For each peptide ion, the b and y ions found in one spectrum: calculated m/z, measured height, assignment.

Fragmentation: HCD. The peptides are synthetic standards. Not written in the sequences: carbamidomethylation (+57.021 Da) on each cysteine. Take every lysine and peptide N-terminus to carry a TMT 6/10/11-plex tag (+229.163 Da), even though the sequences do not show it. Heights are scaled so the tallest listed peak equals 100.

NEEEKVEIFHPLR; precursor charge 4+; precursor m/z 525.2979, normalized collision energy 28
* {175.119, 22%} y1
* {193.132, 6%} y3^2+
* {261.661, 15%} y4^2+
* {288.203, 4%} y2
* {335.195, 6%} y5^2+
* {344.213, 3%} b1
* {385.256, 91%} y3
* {391.737, 4%} y6^2+
* {456.259, 2%} y7^2+
* {473.256, 9%} b2
* {522.315, 35%} y4
* {544.803, 52%} b5^2+
* {571.979, 4%} b10^3+
* {594.337, 28%} b6^2+
* {602.298, 10%} b3
* {642.024, 2%} b12^3+
* {658.859, 100%} b7^2+
* {669.383, 25%} y5
* {684.422, 3%} y9^2+
* {715.401, 65%} b8^2+
* {731.341, 5%} b4
* {748.943, 1%} y10^2+
* {782.467, 11%} y6
* {788.935, 51%} b9^2+
* {813.464, 2%} y11^2+
* {857.464, 3%} b10^2+
* {911.510, 9%} y7

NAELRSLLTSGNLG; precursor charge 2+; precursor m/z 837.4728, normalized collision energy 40
* {189.123, 19%} y2
* {344.213, 48%} b1
* {415.250, 32%} b2
* {507.301, 19%} b7^2+
* {544.293, 100%} b3
* {563.843, 21%} b8^2+
* {614.367, 10%} b9^2+
* {657.377, 36%} b4
* {657.883, 15%} b10^2+
* {686.393, 34%} b11^2+
* {743.415, 98%} b12^2+
* {799.957, 7%} b13^2+
* {813.478, 7%} b5
* {900.510, 6%} b6
* {1013.594, 7%} b7
* {1126.678, 6%} b8
* {1130.653, 34%} y11
* {1259.695, 9%} y12
* {1330.733, 19%} y13
* {1371.779, 6%} b11
* {1485.822, 11%} b12

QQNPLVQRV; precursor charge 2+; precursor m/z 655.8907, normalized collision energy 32
* {358.229, 60%} b1
* {402.246, 20%} y3
* {486.287, 30%} b2
* {501.314, 10%} y4
* {597.351, 80%} b8^2+
* {600.330, 100%} b3
* {711.451, 50%} y6
* {810.467, 50%} b5
* {825.494, 30%} y7
* {909.536, 50%} b6
* {953.553, 50%} y8
* {1037.594, 10%} b7

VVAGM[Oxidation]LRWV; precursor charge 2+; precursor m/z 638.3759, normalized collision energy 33
* {118.086, 1%} y1
* {304.166, 27%} y2
* {329.239, 100%} b1
* {428.307, 42%} b2
* {460.267, 5%} y3
* {486.797, 67%} b7^2+
* {499.344, 24%} b3
* {556.366, 16%} b4
* {573.351, 10%} y4
* {579.836, 18%} b8^2+
* {703.401, 19%} b5
* {777.408, 8%} y6
* {816.485, 5%} b6
* {848.445, 14%} y7
* {947.513, 27%} y8

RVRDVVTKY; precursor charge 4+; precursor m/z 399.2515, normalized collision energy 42
* {182.081, 9%} y1
* {193.639, 2%} b1^2+
* {214.485, 7%} b3^3+
* {252.827, 100%} b4^3+
* {285.850, 6%} b5^3+
* {318.873, 1%} b6^3+
* {321.224, 5%} b3^2+
* {370.231, 65%} y4^2+
* {378.738, 22%} b4^2+
* {386.271, 5%} b1
* {419.765, 10%} y5^2+
* {428.272, 10%} b5^2+
* {477.806, 2%} b6^2+
* {485.340, 1%} b2
* {528.330, 3%} b7^2+
* {539.339, 18%} y2
* {640.387, 9%} y3
* {739.455, 6%} y4
* {838.524, 4%} y5
* {855.536, 1%} b5
* {1055.652, 2%} b7

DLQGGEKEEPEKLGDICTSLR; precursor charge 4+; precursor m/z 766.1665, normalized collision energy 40
* {175.119, 66%} y1
* {288.203, 8%} y2
* {345.197, 81%} b1
* {375.235, 9%} y3
* {458.281, 31%} b2
* {476.283, 11%} y4
* {586.340, 33%} b3
* {593.845, 14%} b7^2+
* {636.313, 13%} y5
* {643.361, 14%} b4
* {658.367, 26%} b8^2+
* {676.712, 12%} b12^3+
* {696.398, 14%} y10^2+
* {700.383, 15%} b5
* {714.407, 7%} b13^3+
* {722.888, 35%} b9^2+
* {733.414, 3%} b14^3+
* {745.080, 4%} y15^3+
* {749.397, 100%} y6
* {760.919, 1%} y11^2+
* {771.414, 9%} b10^2+
* {771.756, 51%} b15^3+
* {807.102, 1%} y17^3+
* {809.445, 36%} y12^2+
* {826.109, 4%} y18^3+
* {829.425, 25%} b6
* {835.935, 12%} b11^2+
* {862.794, 5%} b17^3+
* {864.424, 11%} y7
* {868.795, 2%} y19^3+
* {873.966, 6%} y13^2+
* {896.477, 3%} b18^3+
* {906.490, 8%} y20^3+
* {921.446, 33%} y8
* {925.488, 3%} b19^3+
* {938.488, 5%} y14^2+
* {963.182, 10%} b20^3+
* {1034.530, 23%} y9
* {1157.131, 2%} b15^2+
* {1238.660, 3%} y18^2+
* {1315.726, 3%} b8
* {1391.788, 4%} y10
* {1444.768, 6%} b9
* {1520.830, 2%} y11
* {1617.883, 8%} y12
* {1746.926, 2%} y13

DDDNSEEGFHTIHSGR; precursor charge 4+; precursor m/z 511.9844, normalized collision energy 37
* {175.119, 19%} y1
* {228.619, 12%} y4^2+
* {232.140, 6%} y2
* {269.812, 3%} y7^3+
* {319.172, 31%} y3
* {335.685, 5%} y6^2+
* {337.842, 2%} y9^3+
* {345.197, 15%} b1
* {404.215, 35%} y7^2+
* {456.231, 49%} y4
* {460.224, 45%} b2
* {477.749, 5%} y8^2+
* {506.260, 20%} y9^2+
* {569.315, 37%} y5
* {570.781, 15%} y10^2+
* {575.251, 100%} b3
* {576.255, 20%} b13^3+
* {635.302, 4%} y11^2+
* {670.363, 70%} y6
* {678.818, 5%} y12^2+
* {689.294, 45%} b4
* {776.326, 22%} b5
* {807.422, 20%} y7
* {905.369, 7%} b6
* {1011.512, 3%} y9

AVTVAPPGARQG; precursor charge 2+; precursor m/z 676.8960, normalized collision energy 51
* {204.098, 8%} y2
* {301.207, 86%} b1
* {360.199, 4%} y3
* {400.276, 60%} b2
* {431.236, 4%} y4
* {488.258, 4%} y5
* {501.323, 100%} b3
* {585.310, 13%} y6
* {600.392, 47%} b4
* {671.429, 24%} b5
* {682.363, 24%} y7
* {753.400, 5%} y8
* {852.469, 4%} y9
* {953.516, 3%} y10
* {1052.585, 2%} y11

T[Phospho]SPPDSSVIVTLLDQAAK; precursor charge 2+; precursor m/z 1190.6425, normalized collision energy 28
* {376.276, 47%} y1
* {411.184, 98%} b1
* {447.313, 26%} y2
* {498.216, 100%} b2
* {646.409, 68%} y4
* {761.435, 31%} y5
* {807.349, 91%} b5
* {874.520, 23%} y6
* {942.038, 43%} y16^2+
* {985.554, 16%} y17^2+
* {987.604, 14%} y7
* {1088.651, 49%} y8
* {1187.720, 31%} y9
* {1193.565, 22%} b9
* {1292.634, 28%} b10
* {1300.804, 31%} y10
* {1573.936, 78%} y13
* {1734.876, 24%} b14
* {1883.069, 53%} y16
* {1970.101, 21%} y17

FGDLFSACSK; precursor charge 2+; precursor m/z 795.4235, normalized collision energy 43
* {376.276, 18%} y1
* {377.239, 17%} b1
* {434.260, 10%} b2
* {463.308, 18%} y2
* {549.287, 100%} b3
* {623.338, 15%} y3
* {662.371, 19%} b4
* {694.376, 10%} y4
* {781.408, 19%} y5
* {809.440, 12%} b5
* {896.472, 9%} b6
* {928.476, 7%} y6
* {967.509, 3%} b7
* {1041.560, 5%} y7
* {1127.539, 2%} b8
* {1213.608, 2%} y9
* {1214.571, 2%} b9

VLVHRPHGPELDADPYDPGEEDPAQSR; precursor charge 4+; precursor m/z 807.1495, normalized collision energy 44
* {175.119, 13%} y1
* {262.151, 5%} y2
* {279.653, 1%} y5^2+
* {329.239, 20%} b1
* {356.892, 1%} b7^3+
* {375.900, 1%} b8^3+
* {390.210, 3%} y3
* {417.779, 2%} b5^2+
* {442.323, 20%} b2
* {451.265, 4%} b10^3+
* {461.247, 3%} y4
* {527.302, 2%} b12^3+
* {534.835, 5%} b7^2+
* {541.391, 14%} b3
* {558.299, 100%} y5
* {563.346, 7%} b8^2+
* {673.326, 3%} y6
* {676.393, 9%} b10^2+
* {678.450, 5%} b4
* {790.449, 12%} b12^2+
* {802.369, 5%} y7
* {825.968, 1%} b13^2+
* {834.551, 2%} b5
* {883.481, 7%} b14^2+
* {931.412, 2%} y8
* {988.433, 8%} y9
* {1085.486, 11%} y10
* {1351.780, 1%} b10

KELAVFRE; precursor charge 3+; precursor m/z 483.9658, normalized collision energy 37
* {148.060, 7%} y1
* {294.218, 11%} b1^2+
* {304.162, 2%} y2
* {358.739, 43%} b2^2+
* {415.281, 33%} b3^2+
* {450.800, 100%} b4^2+
* {451.230, 7%} y3
* {500.334, 70%} b5^2+
* {550.298, 9%} y4
* {573.868, 29%} b6^2+
* {621.336, 16%} y5
* {734.420, 22%} y6
* {863.462, 11%} y7
* {900.592, 5%} b4
* {999.660, 2%} b5

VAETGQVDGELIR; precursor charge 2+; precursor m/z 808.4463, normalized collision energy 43
* {175.119, 52%} y1
* {288.203, 7%} y2
* {329.239, 37%} b1
* {400.276, 21%} b2
* {401.287, 22%} y3
* {529.318, 28%} b3
* {530.330, 5%} y4
* {587.351, 100%} y5
* {630.366, 12%} b4
* {687.387, 14%} b5
* {702.378, 6%} y6
* {801.446, 2%} y7
* {815.446, 24%} b6
* {914.514, 5%} b7
* {929.505, 2%} y8
* {986.527, 5%} y9
* {1029.541, 9%} b8
* {1086.563, 5%} b9
* {1087.574, 9%} y10
* {1215.605, 7%} b10
* {1216.617, 6%} y11
* {1287.654, 8%} y12
* {1441.774, 3%} b12